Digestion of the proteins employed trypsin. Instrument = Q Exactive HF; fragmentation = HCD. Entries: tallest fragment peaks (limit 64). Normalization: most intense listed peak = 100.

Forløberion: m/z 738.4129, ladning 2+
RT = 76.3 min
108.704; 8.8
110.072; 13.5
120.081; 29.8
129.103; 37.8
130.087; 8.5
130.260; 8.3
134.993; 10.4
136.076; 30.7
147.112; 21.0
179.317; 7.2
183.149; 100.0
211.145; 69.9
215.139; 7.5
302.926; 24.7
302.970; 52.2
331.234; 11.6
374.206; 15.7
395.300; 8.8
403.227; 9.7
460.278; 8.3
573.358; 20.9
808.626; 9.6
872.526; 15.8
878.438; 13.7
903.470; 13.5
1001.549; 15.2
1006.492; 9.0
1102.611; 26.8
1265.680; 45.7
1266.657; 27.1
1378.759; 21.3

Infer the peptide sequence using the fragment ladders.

Neutral precursor mass: 1474.811 Da, from m/z 738.4129 at charge 2+.

y series | from C-terminus | start H2O + H+ (19.018):
y1 147.112: +128.094 = K
y3 331.234: +184.122 = maybe A + L/I; order not shown
y4 460.278: +129.044 = E
y5 573.358: +113.080 = L/I
y7 872.526: +299.168 = maybe L/I + W; order not shown
y8 1001.549: +129.023 = E
y9 1102.611: +101.062 = T
y10 1265.680: +163.069 = Y
y11 1378.759: +113.079 = L/I
From the last y ion to the whole peptide (MH+): 97.06 = P

b series, reading in from the N-terminus, initial value a proton (1.007):
b2 211.145: +210.138 = maybe L/I + P; order not shown
b3 374.206: +163.061 = Y
b(n) 903.470: +529.264 = an open gap

That gives PLYTE[gap 299.168]LE[gap 184.122]K; these steps do not settle the rest. L is written for L/I.

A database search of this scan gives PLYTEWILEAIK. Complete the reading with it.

The gap of 299.168 is WI, calculated 299.163.
The gap of 184.122 is AI, calculated 184.121.
Peptide mass: 1474.807 Da (calculated).

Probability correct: 0.99
Annotation:
129.103 → y1-H2O
130.087 → y1-NH3
136.076 → imm(Y)
147.112 → y1
183.149 → a2
211.145 → b2
331.234 → y3
374.206 → b3
460.278 → y4
573.358 → y5
872.526 → y7
903.470 → b7
1001.549 → y8
1102.611 → y9
1265.680 → y10
1378.759 → y11